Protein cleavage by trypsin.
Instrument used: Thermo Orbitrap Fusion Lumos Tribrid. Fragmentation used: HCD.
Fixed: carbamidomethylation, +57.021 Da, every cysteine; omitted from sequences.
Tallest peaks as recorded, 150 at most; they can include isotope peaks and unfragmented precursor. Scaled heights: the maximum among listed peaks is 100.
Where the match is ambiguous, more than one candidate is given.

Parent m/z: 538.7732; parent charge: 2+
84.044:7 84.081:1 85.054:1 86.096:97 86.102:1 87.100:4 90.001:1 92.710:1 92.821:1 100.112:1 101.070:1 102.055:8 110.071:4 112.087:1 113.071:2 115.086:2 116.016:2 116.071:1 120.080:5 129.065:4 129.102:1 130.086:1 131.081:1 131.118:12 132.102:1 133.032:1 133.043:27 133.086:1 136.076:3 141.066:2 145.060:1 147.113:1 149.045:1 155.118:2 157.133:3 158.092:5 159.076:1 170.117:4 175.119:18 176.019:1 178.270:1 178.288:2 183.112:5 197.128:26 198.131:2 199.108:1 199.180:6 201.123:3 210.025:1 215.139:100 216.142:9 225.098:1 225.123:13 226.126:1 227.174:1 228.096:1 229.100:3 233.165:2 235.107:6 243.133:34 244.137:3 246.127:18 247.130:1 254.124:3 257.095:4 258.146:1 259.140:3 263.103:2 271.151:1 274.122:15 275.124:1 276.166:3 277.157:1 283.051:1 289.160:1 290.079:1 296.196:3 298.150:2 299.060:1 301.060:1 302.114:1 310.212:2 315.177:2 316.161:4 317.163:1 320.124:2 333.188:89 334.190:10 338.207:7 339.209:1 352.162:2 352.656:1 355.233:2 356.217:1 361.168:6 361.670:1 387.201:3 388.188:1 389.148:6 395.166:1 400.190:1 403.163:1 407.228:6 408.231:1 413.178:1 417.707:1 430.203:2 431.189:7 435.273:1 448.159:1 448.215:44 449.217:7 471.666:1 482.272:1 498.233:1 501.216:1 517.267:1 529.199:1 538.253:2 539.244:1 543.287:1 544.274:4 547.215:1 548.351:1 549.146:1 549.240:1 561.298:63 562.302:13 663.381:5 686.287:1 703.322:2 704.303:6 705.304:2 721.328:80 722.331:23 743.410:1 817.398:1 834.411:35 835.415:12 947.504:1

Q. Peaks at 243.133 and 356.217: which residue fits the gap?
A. gap=113.084; residue=leucine or isoleucine (L/I); residue mass=113.084

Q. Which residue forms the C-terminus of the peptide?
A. Arginine (R).

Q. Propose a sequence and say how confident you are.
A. {"ELLCLDGTR": "99%"}

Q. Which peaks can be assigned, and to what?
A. 84.044 [E-H2O immonium], 86.096 [L/I immonium], 87.100 [L/I immonium isotope], 102.055 [a1], 112.087 [R-NH3 immonium], 131.081 [internal-GT-CO], 133.043 [C(cam) immonium], 141.066 [internal-GT-H2O], 158.092 [y1-NH3], 159.076 [internal-GT], 175.119 [y1], 199.180 [internal-LL-CO], 215.139 [a2], 216.142 [a2 isotope], 225.123 [b2-H2O], 226.126 [b2-H2O isotope], 227.174 [internal-LL], 243.133 [b2], 244.137 [b2 isotope], 246.127 [internal-LC-CO], 247.130 [internal-LC-CO isotope], 259.140 [y2-NH3], 274.122 [internal-LC], 275.124 [internal-LC isotope], 276.166 [y2], 315.177 [y3-H2O], 316.161 [y3-NH3], 317.163 [y3-NH3 isotope], 333.188 [y3], 334.190 [y3 isotope], 338.207 [b3-H2O], 339.209 [b3-H2O isotope], 352.162 [y6-H2O^2+], 352.656 [y6-NH3^2+], 356.217 [b3], 361.168 [y6^2+], 361.670 [y6^2+ isotope], 389.148 [internal-CLD], 417.707 [y7^2+], 430.203 [y4-H2O], 431.189 [y4-NH3], 448.215 [y4], 449.217 [y4 isotope], 498.233 [b4-H2O], 543.287 [y5-H2O], 544.274 [y5-NH3], 561.298 [y5], 562.302 [y5 isotope], 703.322 [y6-H2O], 704.303 [y6-NH3], 705.304 [y6-NH3 isotope], 721.328 [y6], 722.331 [y6 isotope], 834.411 [y7], 835.415 [y7 isotope], 947.504 [y8]

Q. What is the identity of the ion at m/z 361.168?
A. m/z 361.168, ion y6^2+, the last 6 residues (CLDGTR), charge 2+.

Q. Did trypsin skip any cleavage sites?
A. Zero missed sites.